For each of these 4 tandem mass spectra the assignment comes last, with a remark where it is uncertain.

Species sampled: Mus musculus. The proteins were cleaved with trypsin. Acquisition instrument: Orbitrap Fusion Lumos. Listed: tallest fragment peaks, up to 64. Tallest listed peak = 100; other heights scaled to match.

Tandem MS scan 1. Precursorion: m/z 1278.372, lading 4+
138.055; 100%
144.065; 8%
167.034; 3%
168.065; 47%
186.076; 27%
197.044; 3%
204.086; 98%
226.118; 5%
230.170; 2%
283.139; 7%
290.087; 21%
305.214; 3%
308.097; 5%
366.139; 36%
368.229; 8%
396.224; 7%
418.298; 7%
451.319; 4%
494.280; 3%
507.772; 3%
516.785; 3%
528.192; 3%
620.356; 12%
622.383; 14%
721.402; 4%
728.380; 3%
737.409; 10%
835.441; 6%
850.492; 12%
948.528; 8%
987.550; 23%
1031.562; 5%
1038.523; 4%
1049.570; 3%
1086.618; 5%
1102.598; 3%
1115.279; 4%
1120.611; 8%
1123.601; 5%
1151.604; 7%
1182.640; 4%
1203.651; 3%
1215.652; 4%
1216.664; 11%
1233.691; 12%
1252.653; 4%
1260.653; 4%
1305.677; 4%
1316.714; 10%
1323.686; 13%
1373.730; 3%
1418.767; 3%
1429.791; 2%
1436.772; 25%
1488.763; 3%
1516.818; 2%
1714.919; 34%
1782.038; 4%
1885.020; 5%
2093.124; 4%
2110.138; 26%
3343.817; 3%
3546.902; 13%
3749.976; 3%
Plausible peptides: no reliable match
Measured neutral mass: 5109.459 Da

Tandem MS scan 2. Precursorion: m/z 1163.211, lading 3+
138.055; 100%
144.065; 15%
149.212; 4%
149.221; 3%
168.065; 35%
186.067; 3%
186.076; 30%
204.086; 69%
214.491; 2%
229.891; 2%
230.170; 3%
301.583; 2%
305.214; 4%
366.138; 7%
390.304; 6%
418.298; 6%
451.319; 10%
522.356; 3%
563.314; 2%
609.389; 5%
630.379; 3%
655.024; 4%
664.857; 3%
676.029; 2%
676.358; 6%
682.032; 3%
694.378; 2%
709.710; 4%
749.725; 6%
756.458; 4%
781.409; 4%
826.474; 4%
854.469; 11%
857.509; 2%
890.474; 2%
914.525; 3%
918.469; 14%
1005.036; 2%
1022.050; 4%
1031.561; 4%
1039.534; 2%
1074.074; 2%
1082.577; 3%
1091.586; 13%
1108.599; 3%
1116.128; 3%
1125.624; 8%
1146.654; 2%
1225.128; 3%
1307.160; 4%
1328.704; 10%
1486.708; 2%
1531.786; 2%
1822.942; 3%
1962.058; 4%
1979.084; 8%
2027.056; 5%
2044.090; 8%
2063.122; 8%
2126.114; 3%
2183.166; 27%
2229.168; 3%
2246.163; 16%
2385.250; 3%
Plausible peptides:
1) [+304.2071]-IM[+15.9949]ESHPNGTFSAK[+304.2071] plus an N-glycan near 1445 Da; its composition is open	high
Measured neutral mass: 3486.611 Da
Peak annotations: oxonium HexNAc fragment = 138.055 | oxonium HexNAc = 204.086 | oxonium HexNAc-2H2O = 168.065 | oxonium HexNAc-H2O = 186.076 | Y1 = 2246.163 | oxonium HexNAc fragment = 144.065 | b5 = 918.469 | b5-CH4SO = 854.469 | y1 = 451.319 | y8 = 1125.624 | oxonium HexHexNAc = 366.138 | b1 = 418.298 | a1 = 390.304 | y3 = 609.389 | Y0^2+ = 1022.050 | y4 = 756.458 | intact tag = 305.214 | b4 = 781.409 | y8-NH3 = 1108.599 | Y2^2+ = 1225.128 | y2 = 522.356 | y6 = 914.525 | b3-CH4SO = 630.379 | a5 = 890.474 | y8^2+ = 563.314 | b3 = 694.378 | y5 = 857.509

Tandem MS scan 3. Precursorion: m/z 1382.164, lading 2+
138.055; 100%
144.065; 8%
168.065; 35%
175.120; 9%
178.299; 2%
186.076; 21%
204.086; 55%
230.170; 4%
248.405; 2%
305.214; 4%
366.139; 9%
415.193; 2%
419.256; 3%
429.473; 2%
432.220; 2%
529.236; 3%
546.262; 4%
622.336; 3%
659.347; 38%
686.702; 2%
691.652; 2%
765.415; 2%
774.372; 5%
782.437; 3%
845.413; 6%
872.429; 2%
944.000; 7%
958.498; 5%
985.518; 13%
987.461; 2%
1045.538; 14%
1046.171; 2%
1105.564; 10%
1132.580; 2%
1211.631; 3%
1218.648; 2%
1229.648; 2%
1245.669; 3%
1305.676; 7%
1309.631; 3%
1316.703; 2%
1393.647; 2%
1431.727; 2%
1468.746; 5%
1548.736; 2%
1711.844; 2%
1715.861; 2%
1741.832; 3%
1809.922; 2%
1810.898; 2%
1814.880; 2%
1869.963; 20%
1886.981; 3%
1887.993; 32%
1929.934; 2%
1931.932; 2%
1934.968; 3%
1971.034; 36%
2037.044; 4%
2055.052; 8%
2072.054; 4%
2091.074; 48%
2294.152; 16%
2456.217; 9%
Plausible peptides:
1) [+304.2071]-NYSIFLADINQER, glycosylated (about 876 Da of glycan, composition uncertain)	high
Measured neutral mass: 2762.313 Da
Peak annotations: oxonium HexNAc fragment = 138.055 | oxonium HexNAc = 204.086 | y5 = 659.347 | oxonium HexNAc-2H2O = 168.065 | oxonium HexNAc-H2O = 186.076 | Y1^2+ = 1045.538 | y9 = 1105.564 | oxonium HexHexNAc = 366.139 | y1 = 175.120 | oxonium HexNAc fragment = 144.065 | Y0^2+ = 944.000 | y11 = 1305.676 | y7 = 845.413 | y8 = 958.498 | y12 = 1468.746 | y6 = 774.372 | y4 = 546.262 | intact tag = 305.214 | Y0 = 1886.981 | b1 = 419.256 | b8-NH3 = 1211.631 | y4-NH3 = 529.236 | b4 = 782.437 | y10 = 1218.648 | y3 = 432.220 | b4-NH3 = 765.415 | y3-NH3 = 415.193

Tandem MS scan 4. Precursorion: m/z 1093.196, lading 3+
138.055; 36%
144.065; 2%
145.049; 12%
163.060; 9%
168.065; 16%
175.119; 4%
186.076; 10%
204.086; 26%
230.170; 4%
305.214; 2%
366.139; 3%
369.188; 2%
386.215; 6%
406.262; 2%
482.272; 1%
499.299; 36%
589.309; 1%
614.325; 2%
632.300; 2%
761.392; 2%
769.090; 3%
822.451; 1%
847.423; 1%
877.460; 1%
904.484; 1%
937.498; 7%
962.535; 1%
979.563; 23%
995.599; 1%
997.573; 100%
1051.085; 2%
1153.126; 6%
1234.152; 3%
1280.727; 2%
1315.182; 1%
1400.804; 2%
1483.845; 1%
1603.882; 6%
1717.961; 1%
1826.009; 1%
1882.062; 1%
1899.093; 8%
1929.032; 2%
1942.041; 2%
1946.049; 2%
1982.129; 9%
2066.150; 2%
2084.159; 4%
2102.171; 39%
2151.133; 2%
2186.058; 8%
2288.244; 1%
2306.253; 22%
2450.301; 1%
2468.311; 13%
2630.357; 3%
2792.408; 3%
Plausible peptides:
1) [+304.2071]-TN[+1378.4757]VSK[+304.2071]FDLPNR	high
Intensity explained: 46%
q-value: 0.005
Measured neutral mass: 3276.566 Da
Peak annotations: Y1 = 2102.171 | oxonium HexNAc fragment = 138.055 | y4 = 499.299 | oxonium HexNAc = 204.086 | oxonium HexNAc-2H2O = 168.065 | oxonium HexNAc-H2O = 186.076 | Y0 = 1899.093 | Y2^2+ = 1153.126 | y3 = 386.215 | y1 = 175.119 | oxonium HexHexNAc = 366.139 | Y3^2+ = 1234.152 | Y2^3+ = 769.090 | y8 = 1280.727 | oxonium HexNAc fragment = 144.065 | b7 = 1400.804 | b1 = 406.262 | y6 = 761.392 | intact tag = 305.214 | y5 = 614.325 | y3-NH3 = 369.188 | Y4^2+ = 1315.182 | y4-NH3 = 482.272